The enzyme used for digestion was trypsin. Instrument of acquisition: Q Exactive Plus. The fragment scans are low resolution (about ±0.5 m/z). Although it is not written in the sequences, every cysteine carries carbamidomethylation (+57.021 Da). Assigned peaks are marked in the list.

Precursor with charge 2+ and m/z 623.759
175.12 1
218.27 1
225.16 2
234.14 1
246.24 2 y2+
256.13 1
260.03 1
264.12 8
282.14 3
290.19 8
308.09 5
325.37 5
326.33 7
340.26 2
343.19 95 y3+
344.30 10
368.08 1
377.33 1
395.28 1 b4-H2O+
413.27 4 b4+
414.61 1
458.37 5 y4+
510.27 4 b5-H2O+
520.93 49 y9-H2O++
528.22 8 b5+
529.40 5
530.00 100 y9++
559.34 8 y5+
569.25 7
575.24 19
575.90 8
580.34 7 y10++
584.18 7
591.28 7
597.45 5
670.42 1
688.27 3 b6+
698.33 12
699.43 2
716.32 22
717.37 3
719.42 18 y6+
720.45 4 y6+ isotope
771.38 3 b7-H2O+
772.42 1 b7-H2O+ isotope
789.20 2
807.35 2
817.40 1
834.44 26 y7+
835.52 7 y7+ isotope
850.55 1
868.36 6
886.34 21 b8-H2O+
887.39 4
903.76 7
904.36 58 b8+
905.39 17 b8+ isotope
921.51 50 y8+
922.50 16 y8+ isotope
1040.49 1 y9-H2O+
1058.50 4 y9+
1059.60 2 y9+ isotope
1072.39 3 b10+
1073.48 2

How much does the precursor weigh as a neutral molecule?
1245.503 Da, calculated as (m/z − 1.00728) × 2.

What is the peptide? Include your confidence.
  STHSDCTDPAR | 99%

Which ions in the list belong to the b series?
b4, b5, b6, b8 and b10.